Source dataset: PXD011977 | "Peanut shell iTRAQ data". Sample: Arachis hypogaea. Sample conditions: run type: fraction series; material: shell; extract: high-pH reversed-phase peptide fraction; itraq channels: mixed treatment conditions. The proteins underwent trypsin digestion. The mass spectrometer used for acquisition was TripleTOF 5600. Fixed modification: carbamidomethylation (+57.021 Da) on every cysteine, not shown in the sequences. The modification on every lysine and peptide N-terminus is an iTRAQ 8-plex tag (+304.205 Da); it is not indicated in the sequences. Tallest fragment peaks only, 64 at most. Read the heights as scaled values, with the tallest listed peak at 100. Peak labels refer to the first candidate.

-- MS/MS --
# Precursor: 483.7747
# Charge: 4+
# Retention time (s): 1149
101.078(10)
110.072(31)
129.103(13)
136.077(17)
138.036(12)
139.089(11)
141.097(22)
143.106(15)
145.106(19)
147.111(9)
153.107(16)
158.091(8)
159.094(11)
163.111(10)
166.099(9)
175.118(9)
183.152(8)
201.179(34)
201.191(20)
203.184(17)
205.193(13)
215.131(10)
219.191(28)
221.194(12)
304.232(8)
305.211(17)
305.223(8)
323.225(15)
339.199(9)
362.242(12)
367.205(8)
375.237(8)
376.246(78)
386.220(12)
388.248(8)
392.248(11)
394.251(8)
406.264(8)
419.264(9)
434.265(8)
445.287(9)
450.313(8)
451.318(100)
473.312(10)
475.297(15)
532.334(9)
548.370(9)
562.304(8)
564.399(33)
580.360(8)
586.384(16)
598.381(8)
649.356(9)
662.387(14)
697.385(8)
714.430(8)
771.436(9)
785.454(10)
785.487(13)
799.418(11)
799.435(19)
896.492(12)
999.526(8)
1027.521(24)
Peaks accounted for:
- 451.318: y1
- 564.399: y2
- 406.264: b1
- 662.387: b4
- 799.435: b5
- 896.492: b6
- 1027.521: b7
- 388.248: y4-17^2+
- 562.304: b8-17^2+
- 771.436: a5
- 110.072: imm. H
- 305.211: tag ion
Suggested sequence: TAQGHPMLVELK (confidence 99%)
Elemental formula: C72[13C]14H146N22[15N]2O23S
Mass error: -22.1 ppm
Matched intensity: 29%
Backbone bonds with an ion: 7 of 11
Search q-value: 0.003
Precursor neutral mass: 1931.070 Da
Residues whose order the peaks leave open: A2-G4, L8-E10